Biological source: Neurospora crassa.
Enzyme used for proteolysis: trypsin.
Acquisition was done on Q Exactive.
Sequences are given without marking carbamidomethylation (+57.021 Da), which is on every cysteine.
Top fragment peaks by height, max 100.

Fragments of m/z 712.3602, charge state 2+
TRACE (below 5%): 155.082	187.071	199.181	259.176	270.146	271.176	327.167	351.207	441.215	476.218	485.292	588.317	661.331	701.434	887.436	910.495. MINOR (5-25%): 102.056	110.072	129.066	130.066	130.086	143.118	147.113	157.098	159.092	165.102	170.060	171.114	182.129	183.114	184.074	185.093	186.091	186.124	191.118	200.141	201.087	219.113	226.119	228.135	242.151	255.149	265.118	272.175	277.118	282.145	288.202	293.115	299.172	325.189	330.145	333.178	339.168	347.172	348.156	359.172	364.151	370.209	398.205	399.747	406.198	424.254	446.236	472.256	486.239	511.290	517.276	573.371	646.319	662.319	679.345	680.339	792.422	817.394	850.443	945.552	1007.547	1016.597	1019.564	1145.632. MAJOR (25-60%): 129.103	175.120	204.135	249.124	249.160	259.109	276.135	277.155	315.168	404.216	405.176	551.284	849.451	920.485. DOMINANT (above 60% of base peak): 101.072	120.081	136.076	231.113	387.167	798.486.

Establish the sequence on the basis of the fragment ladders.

The precursor is at m/z 712.3602, its charge is 2+, and its neutral mass is 1422.706 Da.

y series, C-terminal end first, starting from the mass of water plus a proton (19.018):
y1 147.113: +128.095 = K
y2 204.135: +57.022 = G
y3 333.178: +129.043 = E
y4 404.216: +71.038 = A
y5 551.284: +147.068 = F
y6 679.345: +128.061 = Q
y7 792.422: +113.077 = L/I
y8 849.451: +57.029 = G
y9 920.485: +71.034 = A
y10 1019.564: +99.079 = V
How far from the last y ion to MH+? 404.15 = an unresolved gap

b ions: N-terminus first, starting mass one proton (1.007):
b2 277.118: +276.111 = a gap (could be E + F, in either order)
b3 405.176: +128.058 = Q

These singly charged ions give only part of the sequence: (276.111 Da)QVAGLQFAEGK. L is written for L/I.

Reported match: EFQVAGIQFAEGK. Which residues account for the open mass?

276.111 = EF (calculated 276.111)
Peptide mass: 1422.714 Da (calculated).

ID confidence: 99%
Marked peaks: {"101.072": "Imm-Q", "102.056": "a1", "120.081": "Imm-F", "129.103": "y1-H2O", "130.086": "y1-NH3", "147.113": "y1", "186.124": "y2-H2O", "204.135": "y2", "228.135": "internal VAG", "242.151": "internal AGI", "249.124": "a2", "259.109": "b2-H2O", "277.118": "b2", "299.172": "internal QVA", "315.168": "y3-H2O", "330.145": "internal FAE-H2O", "333.178": "y3", "347.172": "internal QFA", "348.156": "internal FAE", "370.209": "internal AGIQ", "387.167": "b3-H2O", "404.216": "y4", "405.176": "b3", "476.218": "internal QFAE", "486.239": "b4-H2O", "551.284": "y5", "661.331": "y6-H2O", "662.319": "y6-NH3", "679.345": "y6", "792.422": "y7", "849.451": "y8", "920.485": "y9", "1019.564": "y10"}